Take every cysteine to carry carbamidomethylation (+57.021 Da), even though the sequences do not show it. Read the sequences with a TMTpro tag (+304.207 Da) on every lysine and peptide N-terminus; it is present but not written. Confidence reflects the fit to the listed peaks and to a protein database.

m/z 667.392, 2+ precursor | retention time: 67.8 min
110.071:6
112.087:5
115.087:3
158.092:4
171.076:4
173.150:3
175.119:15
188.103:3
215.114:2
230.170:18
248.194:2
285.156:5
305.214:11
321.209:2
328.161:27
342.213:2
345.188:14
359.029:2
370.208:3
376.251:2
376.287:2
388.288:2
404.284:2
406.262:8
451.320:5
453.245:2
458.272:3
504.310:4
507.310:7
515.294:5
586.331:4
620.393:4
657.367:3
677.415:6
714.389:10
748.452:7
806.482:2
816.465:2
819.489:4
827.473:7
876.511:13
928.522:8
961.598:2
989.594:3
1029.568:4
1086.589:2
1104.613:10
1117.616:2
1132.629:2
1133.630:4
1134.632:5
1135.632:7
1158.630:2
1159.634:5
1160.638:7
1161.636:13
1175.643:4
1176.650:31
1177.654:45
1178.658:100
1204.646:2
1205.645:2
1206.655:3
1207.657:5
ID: TTIGAAGLP[Oxidation]GR, favoured, 75%
Interpreted peaks:
y3-17	328.161
y1	175.119
y3	345.188
b7	876.511
whole tag	305.214
y8	714.389
y10	928.522
b1	406.262
b5	748.452
y9	827.473
b2	507.310
b4	677.415
y6-17^2	285.156
y5	515.294
imm. R-17	112.087
b6	819.489
y1-17	158.092
y6	586.331
b3	620.393
b8	989.594
y7	657.367
y4	458.272
a8	961.598
y2-17	215.114

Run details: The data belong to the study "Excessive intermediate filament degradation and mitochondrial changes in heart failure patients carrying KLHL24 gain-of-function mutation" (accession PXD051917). Derived from Homo sapiens. Enzyme: trypsin. The instrument in this experiment was Orbitrap Exploris 480; ions were fragmented by HCD.